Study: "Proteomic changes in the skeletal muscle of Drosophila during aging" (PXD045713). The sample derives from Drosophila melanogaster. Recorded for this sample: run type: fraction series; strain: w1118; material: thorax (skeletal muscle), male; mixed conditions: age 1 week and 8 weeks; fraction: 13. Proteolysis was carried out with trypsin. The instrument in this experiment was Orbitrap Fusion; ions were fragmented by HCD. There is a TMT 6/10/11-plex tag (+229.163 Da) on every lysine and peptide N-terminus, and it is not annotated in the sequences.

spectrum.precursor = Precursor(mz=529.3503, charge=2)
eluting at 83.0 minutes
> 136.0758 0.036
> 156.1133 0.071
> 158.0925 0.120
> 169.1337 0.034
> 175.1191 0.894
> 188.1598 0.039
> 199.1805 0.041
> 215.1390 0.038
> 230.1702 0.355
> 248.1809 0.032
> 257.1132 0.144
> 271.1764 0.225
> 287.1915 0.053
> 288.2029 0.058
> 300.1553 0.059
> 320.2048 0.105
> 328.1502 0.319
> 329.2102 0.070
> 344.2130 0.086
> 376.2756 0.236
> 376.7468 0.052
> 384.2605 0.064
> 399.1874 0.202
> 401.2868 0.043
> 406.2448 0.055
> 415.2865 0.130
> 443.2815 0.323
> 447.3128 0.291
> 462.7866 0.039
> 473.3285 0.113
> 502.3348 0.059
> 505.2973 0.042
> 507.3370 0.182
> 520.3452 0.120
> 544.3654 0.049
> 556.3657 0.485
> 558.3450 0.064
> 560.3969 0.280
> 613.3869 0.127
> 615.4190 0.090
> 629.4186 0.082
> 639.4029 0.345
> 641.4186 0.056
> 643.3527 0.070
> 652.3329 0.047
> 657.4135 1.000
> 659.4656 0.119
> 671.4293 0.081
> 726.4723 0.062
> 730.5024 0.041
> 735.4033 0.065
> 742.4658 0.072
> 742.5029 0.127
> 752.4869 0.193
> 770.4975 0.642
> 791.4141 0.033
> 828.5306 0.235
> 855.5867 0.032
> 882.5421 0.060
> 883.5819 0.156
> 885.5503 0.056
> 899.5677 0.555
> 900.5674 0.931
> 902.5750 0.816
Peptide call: GGVLTLLR
Probability: 99%
Mods: only the fixed ones
Chemical formula: C45[13C]4H89N12[15N]O12
Theoretical neutral mass: 1056.6858 Da
Bond coverage: 7 of 7
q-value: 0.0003
Source protein: Tyrosine-protein kinase Fer (FER, P18106)
Protein positions: 445-452
Order taken from the database: none
Marked peaks: y1-NH3 = 158.0925; y1 = 175.1191; LT internal = 215.1390; intact tag = 230.1702; y2-NH3 = 271.1764; b1 = 287.1915; y2 = 288.2029; b2 = 344.2130; y3-NH3 = 384.2605; y3 = 401.2868; a3 = 415.2865; b3 = 443.2815; y4 = 502.3348; parent-H2O++ = 520.3452; b4 = 556.3657; y5 = 615.4190; a5 = 629.4186; b5-H2O = 639.4029; b5 = 657.4135; a6 = 742.5029; b6-H2O = 752.4869; b6 = 770.4975; a7 = 855.5867; b7 = 883.5819